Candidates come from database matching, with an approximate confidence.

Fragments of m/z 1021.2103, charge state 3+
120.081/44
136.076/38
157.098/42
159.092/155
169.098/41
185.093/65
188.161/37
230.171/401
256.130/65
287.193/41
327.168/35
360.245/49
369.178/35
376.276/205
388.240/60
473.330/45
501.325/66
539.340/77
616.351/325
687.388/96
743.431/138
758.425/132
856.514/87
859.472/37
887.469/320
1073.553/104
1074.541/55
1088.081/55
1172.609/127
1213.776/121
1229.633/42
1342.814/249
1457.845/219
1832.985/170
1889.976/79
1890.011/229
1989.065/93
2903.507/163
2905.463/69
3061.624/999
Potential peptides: {"[TMT6plex]-GTIDAAEWVGPYDDEK[TMT6plex]LGFYK[TMT6plex]": "99%"}
PTMs: a TMT 6/10/11-plex tag on the N-terminus, a TMT 6/10/11-plex tag on K16 and a TMT 6/10/11-plex tag on K21
Precursor mass error: +1.2 ppm
Intensity explained: 88%
Cleavages seen: 17 of 20
Taxon: Cupriavidus necator
Observed mass: 3060.609 Da
Order not shown by the fragments: P11-D13, G18-F19
Peak labels: 376.28 is y1; 539.34 is y2; 743.43 is y4; 856.51 is y5; 1213.78 is y6; 1342.81 is y7; 1457.85 is y8; 1832.99 is y11; 1890.01 is y12; 1989.07 is y13; 1088.08 is y14²⁺; 287.19 is b1; 388.24 is b2; 501.33 is b3; 616.35 is b4; 687.39 is b5; 758.43 is b6; 887.47 is b7; 1073.55 is b8; 1172.61 is b9; 1229.63 is b10; 859.47 is y10-H2O²⁺; 360.25 is a2; 473.33 is a3; 3061.62 is parent; 157.10 is internal VG; 120.08 is F immonium; 136.08 is Y immonium; 159.09 is W immonium; 230.17 is whole tag

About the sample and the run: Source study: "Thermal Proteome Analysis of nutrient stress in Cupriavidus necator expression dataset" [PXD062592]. The sample comes from Cupriavidus necator H16. Experimental condition: strain: H16; material: cells. Digested with trypsin. The instrument used was Q Exactive. Note that fragments of known charge are reported as if singly charged.